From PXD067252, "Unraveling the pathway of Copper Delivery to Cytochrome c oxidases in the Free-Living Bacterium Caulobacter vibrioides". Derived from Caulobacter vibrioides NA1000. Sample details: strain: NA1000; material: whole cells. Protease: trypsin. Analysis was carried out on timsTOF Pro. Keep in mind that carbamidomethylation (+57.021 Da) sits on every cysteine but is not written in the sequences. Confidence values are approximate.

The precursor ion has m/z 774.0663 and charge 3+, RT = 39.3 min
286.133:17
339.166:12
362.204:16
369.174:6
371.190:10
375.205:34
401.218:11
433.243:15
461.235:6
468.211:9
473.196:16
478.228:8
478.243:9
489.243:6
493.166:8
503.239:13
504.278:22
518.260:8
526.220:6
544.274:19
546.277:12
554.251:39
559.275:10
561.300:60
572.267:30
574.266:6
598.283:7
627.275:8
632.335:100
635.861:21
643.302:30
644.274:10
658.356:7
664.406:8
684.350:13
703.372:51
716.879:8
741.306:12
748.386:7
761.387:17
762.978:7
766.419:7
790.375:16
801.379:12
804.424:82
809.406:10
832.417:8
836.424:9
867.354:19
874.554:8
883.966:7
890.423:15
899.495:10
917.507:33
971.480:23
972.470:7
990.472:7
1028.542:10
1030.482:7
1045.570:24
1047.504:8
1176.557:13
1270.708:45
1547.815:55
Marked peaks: y4 at 362.204, y5 at 433.243, y6 at 504.278, y7 at 561.300, y8 at 632.335, y9 at 703.372, y10 at 804.424, y11 at 917.507, y12 at 1045.570, b5 at 473.196, b6 at 572.267, b7 at 643.302, b8 at 790.375, b10 at 990.472, b11 at 1047.504, b12 at 1176.557, y7-NH3 at 544.274, y11-H2O at 899.495, y12-NH3 at 1028.542, b6-H2O at 554.251, b10-H2O at 972.470, b11-NH3 at 1030.482, int GVAF at 375.205
Leading candidate: ASQEGVAFTVGEVQITAAGAAGSAK - 0.99
Error: +2.8 ppm | Bonds covered: 16 of 24 | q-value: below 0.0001 | Protein match: TonB-dependent receptor (CCNA_01859, A0A0H3C8C8) | Position in protein: 30-54 | Precursor neutral mass: 2319.177 Da